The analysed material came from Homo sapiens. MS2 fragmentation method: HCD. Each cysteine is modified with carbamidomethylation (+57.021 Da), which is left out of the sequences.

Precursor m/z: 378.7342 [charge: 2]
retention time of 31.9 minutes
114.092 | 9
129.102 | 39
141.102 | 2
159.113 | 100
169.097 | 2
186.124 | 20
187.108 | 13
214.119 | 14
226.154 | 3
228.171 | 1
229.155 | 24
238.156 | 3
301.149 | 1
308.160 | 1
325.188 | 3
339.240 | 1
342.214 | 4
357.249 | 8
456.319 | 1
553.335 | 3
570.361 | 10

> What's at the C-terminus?
L/I, leucine or isoleucine.

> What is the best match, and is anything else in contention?
- SVNVKPL: 98%

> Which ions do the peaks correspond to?
y(1)-H2O: 114.092
a(2): 159.113
b(2)-H2O: 169.097
int VN-CO: 186.124
b(2): 187.108
int VN: 214.119
int KP: 226.154
int VK: 228.171
y(2): 229.155
b(3): 301.149
y(3)-H2O: 339.240
int NVK: 342.214
y(3): 357.249
y(4): 456.319
y(5)-NH3: 553.335
y(5): 570.361

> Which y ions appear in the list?
y2, y3, y4 and y5.

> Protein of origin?
Sorbitol dehydrogenase (SORD, Q00796), residues 315 to 321.

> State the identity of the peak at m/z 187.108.
The ion observed at m/z 187.108 is b(2). It represents the first 2 residues (SV), charge 1+.

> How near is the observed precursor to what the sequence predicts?
Calculated m/z: 378.7343; error: -0.4 ppm.